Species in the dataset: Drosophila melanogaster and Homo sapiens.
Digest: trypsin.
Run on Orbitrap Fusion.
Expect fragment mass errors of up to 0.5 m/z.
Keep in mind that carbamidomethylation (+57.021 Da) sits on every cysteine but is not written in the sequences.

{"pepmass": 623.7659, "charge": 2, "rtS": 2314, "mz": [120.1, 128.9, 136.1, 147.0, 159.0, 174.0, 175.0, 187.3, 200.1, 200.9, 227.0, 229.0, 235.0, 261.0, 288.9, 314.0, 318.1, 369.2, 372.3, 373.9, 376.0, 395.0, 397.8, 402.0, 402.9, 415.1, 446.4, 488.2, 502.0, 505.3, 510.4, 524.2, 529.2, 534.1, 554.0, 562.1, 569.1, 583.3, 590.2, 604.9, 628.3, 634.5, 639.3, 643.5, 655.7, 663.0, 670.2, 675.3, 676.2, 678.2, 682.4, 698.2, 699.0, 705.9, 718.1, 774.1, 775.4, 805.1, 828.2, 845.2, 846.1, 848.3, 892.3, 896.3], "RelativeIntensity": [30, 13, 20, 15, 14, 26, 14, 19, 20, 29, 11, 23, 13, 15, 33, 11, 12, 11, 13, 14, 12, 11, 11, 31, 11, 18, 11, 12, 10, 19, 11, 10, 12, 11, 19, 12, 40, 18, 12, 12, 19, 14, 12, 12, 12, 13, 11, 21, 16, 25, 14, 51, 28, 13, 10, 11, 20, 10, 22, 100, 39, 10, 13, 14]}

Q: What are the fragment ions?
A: y1 175.0, y4 569.1, y5 698.2, y6 845.2, b1 174.0, b2 288.9, b3 402.0, b5 678.2, y6-NH3 828.2, a2 261.0, imm. F 120.1, b3 iso1 402.9, y5 iso1 699.0, y6 iso1 846.1

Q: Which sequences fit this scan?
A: [+42.0106]-MDIFESFCR, 0.99

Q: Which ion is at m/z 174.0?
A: The signal at m/z 174.0 is annotated b1: the first residue (M), charge 1+.

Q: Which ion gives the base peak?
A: mz=845.2; ion=y6; description=the last 6 residues (FESFCR), charge 1+

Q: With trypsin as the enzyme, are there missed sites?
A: No, none.

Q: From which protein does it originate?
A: Dorsal interacting protein 1, isoform B (Dlip1, M9PGR0, Drosophila melanogaster), residues 1 to 9.